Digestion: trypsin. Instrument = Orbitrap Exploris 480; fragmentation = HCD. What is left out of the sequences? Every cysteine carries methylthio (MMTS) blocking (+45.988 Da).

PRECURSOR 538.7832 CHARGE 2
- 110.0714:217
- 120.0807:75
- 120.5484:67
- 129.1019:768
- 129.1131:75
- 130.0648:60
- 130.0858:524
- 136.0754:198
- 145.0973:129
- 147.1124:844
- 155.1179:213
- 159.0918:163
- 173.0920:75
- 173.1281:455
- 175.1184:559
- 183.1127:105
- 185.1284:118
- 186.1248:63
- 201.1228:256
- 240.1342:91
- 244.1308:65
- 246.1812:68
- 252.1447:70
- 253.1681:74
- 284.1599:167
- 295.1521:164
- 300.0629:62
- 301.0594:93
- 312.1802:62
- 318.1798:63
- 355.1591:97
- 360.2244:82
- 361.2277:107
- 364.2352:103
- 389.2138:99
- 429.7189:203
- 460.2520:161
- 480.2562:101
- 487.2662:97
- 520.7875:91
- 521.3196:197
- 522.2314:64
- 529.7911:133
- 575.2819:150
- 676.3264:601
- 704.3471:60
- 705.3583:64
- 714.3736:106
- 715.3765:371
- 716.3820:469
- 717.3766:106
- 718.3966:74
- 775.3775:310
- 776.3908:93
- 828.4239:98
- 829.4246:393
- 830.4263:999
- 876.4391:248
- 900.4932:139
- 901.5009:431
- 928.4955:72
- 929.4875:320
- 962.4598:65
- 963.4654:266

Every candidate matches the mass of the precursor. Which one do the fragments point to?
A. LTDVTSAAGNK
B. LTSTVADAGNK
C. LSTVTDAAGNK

C; LSTVTDAAGNK. Matched b and y ion counts: 5 for A, 5 for B and 9 for C.

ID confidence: confident, 99%
Fragment annotation: 147.11 -> y1, 318.18 -> y3, 389.21 -> y4, 460.25 -> y5, 575.28 -> y6, 676.33 -> y7, 876.44 -> y9, 963.47 -> y10, 201.12 -> b2, 129.10 -> y1-H2O, 130.09 -> y1-NH3, 244.13 -> y2-NH3, 429.72 -> y9-H2O^2, 183.11 -> b2-H2O, 284.16 -> b3-H2O, 173.13 -> a2